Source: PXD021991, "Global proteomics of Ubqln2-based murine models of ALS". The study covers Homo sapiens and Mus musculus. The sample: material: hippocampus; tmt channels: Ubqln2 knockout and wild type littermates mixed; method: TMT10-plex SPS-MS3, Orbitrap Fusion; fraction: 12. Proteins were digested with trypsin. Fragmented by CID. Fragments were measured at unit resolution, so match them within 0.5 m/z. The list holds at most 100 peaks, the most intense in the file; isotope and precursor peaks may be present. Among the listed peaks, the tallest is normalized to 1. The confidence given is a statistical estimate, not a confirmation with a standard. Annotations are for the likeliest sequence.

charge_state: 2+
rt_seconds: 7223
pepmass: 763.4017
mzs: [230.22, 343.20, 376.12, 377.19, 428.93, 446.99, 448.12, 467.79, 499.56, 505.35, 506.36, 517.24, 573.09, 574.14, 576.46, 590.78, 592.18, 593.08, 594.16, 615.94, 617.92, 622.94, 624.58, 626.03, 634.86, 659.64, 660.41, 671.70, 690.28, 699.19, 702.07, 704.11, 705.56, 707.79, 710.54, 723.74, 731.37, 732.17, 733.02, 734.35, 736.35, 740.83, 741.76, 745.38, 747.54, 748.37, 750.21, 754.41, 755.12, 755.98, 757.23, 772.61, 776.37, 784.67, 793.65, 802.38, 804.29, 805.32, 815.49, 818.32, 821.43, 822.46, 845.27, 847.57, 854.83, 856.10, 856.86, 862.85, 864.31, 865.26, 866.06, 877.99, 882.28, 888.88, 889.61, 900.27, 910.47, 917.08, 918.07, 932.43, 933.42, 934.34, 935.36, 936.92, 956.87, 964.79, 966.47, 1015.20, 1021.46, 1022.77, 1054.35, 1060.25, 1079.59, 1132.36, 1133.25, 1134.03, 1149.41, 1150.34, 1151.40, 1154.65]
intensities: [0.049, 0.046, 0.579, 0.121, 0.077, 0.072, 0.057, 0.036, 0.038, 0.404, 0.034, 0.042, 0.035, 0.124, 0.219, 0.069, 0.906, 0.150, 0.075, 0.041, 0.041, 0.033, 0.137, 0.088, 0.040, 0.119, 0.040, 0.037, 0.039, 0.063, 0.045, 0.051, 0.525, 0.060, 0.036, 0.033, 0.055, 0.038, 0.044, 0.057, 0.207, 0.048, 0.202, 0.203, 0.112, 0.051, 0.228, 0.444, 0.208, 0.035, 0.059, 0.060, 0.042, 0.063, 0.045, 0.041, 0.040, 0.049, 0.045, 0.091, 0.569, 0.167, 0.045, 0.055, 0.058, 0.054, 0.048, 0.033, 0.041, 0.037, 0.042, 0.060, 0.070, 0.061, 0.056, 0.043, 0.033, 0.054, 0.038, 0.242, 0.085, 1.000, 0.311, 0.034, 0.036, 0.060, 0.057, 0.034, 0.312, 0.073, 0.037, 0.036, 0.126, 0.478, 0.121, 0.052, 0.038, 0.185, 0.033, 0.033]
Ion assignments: 376.12 y1, 505.35 y2, 592.18 y3, 705.56 y4, 818.32 y5, 932.43 y6, 1079.59 y7, 446.99 b4, 821.43 b7, 934.34 b8, 1021.46 b9, 1150.34 b10, 574.14 y3-H2O, 804.29 b7-NH3, 1132.36 b10-H2O, 754.41 p-H2O++, 377.19 y1 iso1, 506.36 y2 iso1, 593.08 y3 iso1, 822.46 b7 iso1, 933.42 y6 iso1, 935.36 b8 iso1, 1133.25 b10-H2O iso1, 1151.40 b10 iso1
Suggested sequence: (ac)-SETSFNLISEK(tmt), 99%
Elemental formula: C64[13C]4H109N14[15N]O24 | Calculated monoisotopic mass: 1524.7874 Da | Intensity explained: 59% | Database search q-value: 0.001 | Measured neutral mass: 1524.789 Da | Residues whose order the peaks leave open: S1-S4